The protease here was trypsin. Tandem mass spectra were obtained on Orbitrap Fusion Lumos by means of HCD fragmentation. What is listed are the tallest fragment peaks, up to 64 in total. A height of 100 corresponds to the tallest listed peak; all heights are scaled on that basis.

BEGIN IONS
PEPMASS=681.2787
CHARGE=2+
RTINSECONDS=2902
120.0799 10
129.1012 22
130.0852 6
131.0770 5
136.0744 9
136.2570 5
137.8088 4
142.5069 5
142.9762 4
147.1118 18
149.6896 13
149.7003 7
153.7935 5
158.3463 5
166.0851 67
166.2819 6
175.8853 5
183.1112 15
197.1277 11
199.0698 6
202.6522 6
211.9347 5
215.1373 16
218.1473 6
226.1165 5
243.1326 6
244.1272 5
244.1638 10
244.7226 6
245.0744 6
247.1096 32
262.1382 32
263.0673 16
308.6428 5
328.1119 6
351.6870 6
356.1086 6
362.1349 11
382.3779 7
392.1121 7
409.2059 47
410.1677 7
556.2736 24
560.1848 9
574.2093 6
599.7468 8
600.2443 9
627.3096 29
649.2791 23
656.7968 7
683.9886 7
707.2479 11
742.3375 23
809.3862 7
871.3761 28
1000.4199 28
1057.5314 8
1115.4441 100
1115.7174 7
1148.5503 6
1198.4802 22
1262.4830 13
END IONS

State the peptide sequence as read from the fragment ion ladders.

With m/z 681.2787 and charge 2+, the precursor has a neutral mass of 1360.543 Da.

y ladder from the C-terminus, baseline water + proton = 19.018:
y1 147.1118: +128.0940 = K
y2 262.1382: +115.0264 = D
y3 409.2059: +147.0677 = F
y4 556.2736: +147.0677 = F
y5 627.3096: +71.0360 = A
y6 742.3375: +115.0279 = D
y7 871.3761: +129.0386 = E
y8 1000.4199: +129.0438 = E
y9 1115.4441: +115.0242 = D
y10 1262.4830: +147.0389 = M(+15.99)
Gap from the last y ion to MH+: 99.07 = V

We read the b series from the N-terminus, starting from a proton (1.007):
b2 247.1096: +246.1023 = a gap that could be M(+15.99) + V
b3 362.1349: +115.0253 = D

Match = VM[+15.9949]DEEDAFFDK, mass (calc.) = 1360.549 Da.

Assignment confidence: firm, 99%
Peak assignments:
  120.08 immonium F
  129.10 y1-18
  130.09 y1-17
  147.11 y1
  183.11 b2-64
  244.13 y2-18
  245.07 int DE
  247.11 b2
  262.14 y2
  263.07 int M[+15.9949]D
  362.13 b3
  392.11 int M[+15.9949]DE
  409.21 y3
  410.17 int FFD
  556.27 y4
  627.31 y5
  649.28 p-64^2+
  742.34 y6
  871.38 y7
  1000.42 y8
  1115.44 y9
  1198.48 y10-64
  1262.48 y10